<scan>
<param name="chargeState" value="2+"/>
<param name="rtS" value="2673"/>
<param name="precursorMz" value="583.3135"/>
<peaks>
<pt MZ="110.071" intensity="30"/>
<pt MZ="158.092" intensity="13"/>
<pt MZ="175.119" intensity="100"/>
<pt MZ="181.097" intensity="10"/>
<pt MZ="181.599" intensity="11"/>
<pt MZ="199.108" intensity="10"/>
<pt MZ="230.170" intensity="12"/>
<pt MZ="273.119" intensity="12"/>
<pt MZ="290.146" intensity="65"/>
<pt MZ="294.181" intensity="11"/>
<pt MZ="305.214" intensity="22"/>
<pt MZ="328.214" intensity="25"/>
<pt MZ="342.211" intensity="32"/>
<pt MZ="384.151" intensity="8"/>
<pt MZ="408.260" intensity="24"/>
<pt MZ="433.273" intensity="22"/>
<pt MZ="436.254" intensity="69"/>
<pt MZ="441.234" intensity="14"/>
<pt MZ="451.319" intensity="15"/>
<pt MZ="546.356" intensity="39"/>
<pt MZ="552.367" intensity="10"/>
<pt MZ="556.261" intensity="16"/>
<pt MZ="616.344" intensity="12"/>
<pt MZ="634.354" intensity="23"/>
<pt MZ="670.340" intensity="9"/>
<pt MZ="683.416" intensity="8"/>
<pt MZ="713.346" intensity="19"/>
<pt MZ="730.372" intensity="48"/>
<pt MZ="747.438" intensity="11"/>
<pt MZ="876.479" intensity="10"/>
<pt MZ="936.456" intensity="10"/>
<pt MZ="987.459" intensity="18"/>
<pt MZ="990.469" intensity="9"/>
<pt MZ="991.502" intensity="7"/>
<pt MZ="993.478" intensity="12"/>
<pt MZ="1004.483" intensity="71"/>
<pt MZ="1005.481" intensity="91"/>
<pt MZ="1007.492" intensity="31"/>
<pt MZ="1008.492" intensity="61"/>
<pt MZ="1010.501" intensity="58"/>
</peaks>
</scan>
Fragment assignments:
* 175.119 = y1+ +R
* 290.146 = y2+ +D
* 730.372 = y6+
* 436.254 = b1+ +[+304.2071]-M
* 634.354 = b3+ +PT
* 747.438 = b4+ +L
* 876.479 = b5+ +E
* 991.502 = b6+ +D
* 158.092 = y1-NH3+
* 273.119 = y2-NH3+
* 713.346 = y6-NH3+
* 616.344 = b3-H2O+
* 408.260 = a1+
* 441.234 = internal PTLE
* 556.261 = internal PTLED
* 305.214 = whole tag
Likeliest peptide: [+304.2071]-MPTLEDR (99%)
Elemental formula: C43[13C]7H85N11[15N]2O16S
Monoisotopic mass: 1164.6133 Da
Precursor mass error: -0.8 ppm
Cleavages seen: 5 of 6
Organism: Mus musculus
Measured neutral mass: 1164.612 Da

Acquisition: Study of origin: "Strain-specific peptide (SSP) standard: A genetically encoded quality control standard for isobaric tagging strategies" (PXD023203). Material from Mus musculus was analysed. The sample: material: liver; mixed channels: liver from 8 mouse strains (129S1/SvImJ, A/J, C57BL/6J, CAST/EiJ, NOD/ShiLtJ, NZO/HlLtJ, PWK/PhJ, WSB/EiJ). Digestion of the proteins employed trypsin. Measured on Orbitrap Eclipse (HCD).